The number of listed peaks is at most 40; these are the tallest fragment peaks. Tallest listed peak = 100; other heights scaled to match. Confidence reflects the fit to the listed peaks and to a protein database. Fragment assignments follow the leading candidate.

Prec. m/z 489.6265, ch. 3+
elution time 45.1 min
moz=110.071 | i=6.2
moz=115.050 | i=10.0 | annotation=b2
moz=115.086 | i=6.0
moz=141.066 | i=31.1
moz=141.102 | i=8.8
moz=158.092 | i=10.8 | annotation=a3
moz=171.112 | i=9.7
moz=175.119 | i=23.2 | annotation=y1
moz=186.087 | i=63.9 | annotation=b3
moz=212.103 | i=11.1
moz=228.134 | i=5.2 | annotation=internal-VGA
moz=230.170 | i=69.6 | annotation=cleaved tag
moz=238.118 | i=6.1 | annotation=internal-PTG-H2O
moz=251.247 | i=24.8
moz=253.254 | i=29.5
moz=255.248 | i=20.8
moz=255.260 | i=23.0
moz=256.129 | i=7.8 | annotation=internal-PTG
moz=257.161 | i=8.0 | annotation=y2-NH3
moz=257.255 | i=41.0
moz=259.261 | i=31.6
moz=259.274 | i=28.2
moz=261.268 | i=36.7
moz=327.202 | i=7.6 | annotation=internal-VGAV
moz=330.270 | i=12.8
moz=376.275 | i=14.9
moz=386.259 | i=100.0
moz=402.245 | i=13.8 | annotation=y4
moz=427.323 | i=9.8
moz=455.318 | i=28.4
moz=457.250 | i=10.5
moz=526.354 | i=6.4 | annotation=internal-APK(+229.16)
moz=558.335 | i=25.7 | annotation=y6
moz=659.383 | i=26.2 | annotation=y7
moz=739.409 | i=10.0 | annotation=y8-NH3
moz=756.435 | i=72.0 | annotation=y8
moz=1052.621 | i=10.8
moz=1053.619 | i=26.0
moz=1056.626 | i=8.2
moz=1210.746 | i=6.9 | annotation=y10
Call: GGAAPK(+229.16)PTGVGAVR
Certainty: 99%
Modified residues: a TMT 6/10/11-plex tag on K6
Formula: C61[13C]4H112N19[15N]O18
Calculated monoisotopic mass: 1465.8568 Da
Error: +0.6 ppm
Share of listed intensity explained: 41%
Bond coverage: 8 of 13
Source protein: LIM domain-binding protein 3 (MGAL_10B062920, A0A8B6DNG4)
Taxon: Mytilus galloprovincialis

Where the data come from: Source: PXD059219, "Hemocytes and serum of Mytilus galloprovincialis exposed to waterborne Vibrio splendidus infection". Species sampled: Mytilus galloprovincialis. Digest: trypsin. Instrument of acquisition: LTQ Orbitrap Elite.